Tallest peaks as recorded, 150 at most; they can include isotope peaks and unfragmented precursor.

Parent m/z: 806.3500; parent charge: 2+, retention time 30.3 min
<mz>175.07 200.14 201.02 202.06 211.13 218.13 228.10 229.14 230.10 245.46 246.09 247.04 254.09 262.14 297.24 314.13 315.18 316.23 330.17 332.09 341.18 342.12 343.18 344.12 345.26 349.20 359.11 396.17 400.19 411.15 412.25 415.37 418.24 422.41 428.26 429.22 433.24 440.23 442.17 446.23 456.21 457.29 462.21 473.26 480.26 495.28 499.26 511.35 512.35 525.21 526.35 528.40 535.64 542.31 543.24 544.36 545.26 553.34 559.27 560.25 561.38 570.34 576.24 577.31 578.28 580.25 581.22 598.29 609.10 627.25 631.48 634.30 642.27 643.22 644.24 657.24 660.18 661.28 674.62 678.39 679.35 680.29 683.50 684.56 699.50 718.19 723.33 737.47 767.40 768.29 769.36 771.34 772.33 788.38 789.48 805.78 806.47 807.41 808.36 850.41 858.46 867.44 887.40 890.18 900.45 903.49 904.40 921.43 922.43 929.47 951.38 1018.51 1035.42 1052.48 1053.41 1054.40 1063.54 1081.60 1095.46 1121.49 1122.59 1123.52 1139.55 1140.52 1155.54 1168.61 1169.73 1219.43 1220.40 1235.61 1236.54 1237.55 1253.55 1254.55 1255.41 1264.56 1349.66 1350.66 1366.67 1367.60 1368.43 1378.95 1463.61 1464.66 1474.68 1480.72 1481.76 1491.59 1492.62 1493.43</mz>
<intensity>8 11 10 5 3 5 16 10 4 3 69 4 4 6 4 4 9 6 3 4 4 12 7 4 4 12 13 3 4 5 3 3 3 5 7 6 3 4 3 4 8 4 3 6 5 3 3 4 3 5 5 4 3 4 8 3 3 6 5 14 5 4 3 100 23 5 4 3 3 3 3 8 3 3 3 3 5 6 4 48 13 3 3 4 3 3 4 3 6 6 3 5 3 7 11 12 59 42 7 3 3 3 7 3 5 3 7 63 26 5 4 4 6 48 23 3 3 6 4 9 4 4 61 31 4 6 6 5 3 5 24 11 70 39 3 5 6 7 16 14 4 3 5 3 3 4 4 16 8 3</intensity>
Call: MNLNSMNETPMSSR, probability 99%
Chemical formula: C62H106N20O24S3; Monoisotopic mass: 1610.6851 Da; Precursor error: +0.2 ppm; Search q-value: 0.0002; Observed mass: 1610.685 Da; Stretches of unproven order: N7-E8
Ion assignments: y1 at 175.07; y2 at 262.14; y3 at 349.20; y4 at 480.26; y5 at 577.31; y6 at 678.39; y8 at 921.43; y9 at 1052.48; y10 at 1139.55; y11 at 1253.55; y12 at 1366.67; y13 at 1480.72; b2 at 246.09; b3 at 359.11; b4 at 473.26; b5 at 560.25; b12 at 1350.66; y4-18 at 462.21; y5-18 at 559.27; y6-17 at 661.28; y7-18 at 789.48; y8-18 at 903.49; y8-17 at 904.40; y10-18 at 1121.49; y11-17 at 1236.54; y12-17 at 1349.66; y13-17 at 1463.61; b2-18 at 228.10; b3-18 at 341.18; b3-17 at 342.12; b4-17 at 456.21; b5-18 at 542.31; b5-17 at 543.24; b7-17 at 788.38; b9-17 at 1018.51; a2 at 218.13; b5-17 M+1 at 544.36; b5 M+1 at 561.38; y5 M+1 at 578.28; y6 M+1 at 679.35; y8 M+1 at 922.43; y9 M+1 at 1053.41; y10-18 M+1 at 1122.59; y10 M+1 at 1140.52; y11-17 M+1 at 1237.55; y11 M+1 at 1254.55; y12 M+1 at 1367.60; y13-17 M+1 at 1464.66; y13 M+1 at 1481.76

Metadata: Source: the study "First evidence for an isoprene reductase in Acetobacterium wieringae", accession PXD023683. Sample conditions: organism: enrichment culture (Acetobacterium wieringae and Comamonas sp.); material: cells; medium: H2/bicarbonate minimal medium; treatment: no isoprene; time: 10 days. Cleavage enzyme: trypsin. Instrument: Orbitrap Fusion Lumos, HCD. Fragment tolerance: 0.5 m/z.